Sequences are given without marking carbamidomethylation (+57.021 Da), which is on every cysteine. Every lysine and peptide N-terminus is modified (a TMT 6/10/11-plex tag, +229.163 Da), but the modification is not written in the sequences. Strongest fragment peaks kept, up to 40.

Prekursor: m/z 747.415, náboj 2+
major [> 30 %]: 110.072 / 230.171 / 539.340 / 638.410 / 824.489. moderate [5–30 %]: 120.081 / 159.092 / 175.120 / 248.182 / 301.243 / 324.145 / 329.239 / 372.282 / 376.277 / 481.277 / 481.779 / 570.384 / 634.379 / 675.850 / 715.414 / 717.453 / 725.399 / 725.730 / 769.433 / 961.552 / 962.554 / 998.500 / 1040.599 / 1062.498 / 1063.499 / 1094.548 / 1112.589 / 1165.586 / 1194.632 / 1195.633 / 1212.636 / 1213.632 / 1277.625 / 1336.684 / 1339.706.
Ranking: {"VAGIFPCPTFR": 0.90}
Formula: C67[13C]4H109N16[15N]O16S; Calculated mass: 1492.8063 Da; Cleavages seen: 5 of 10; Protein match: CLPTM1 regulator of GABA type A receptor forward trafficking (Clptm1, A0ABK0M049)
Matched peaks: immonium F 120.08; y1 175.12; whole tag 230.17; a1 301.24; b1 329.24; a2 372.28; b4 570.38; b5 717.45; y9 1094.55; y10 1165.59

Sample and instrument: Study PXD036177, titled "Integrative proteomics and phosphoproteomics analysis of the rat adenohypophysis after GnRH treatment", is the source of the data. Source species: Rattus norvegicus. Recorded for this sample: material: adenohypophysis; multiplexed conditions: negative control and GnRH (gonadorelin) treated. The digesting enzyme was trypsin. These are HCD spectra acquired on Q Exactive HF.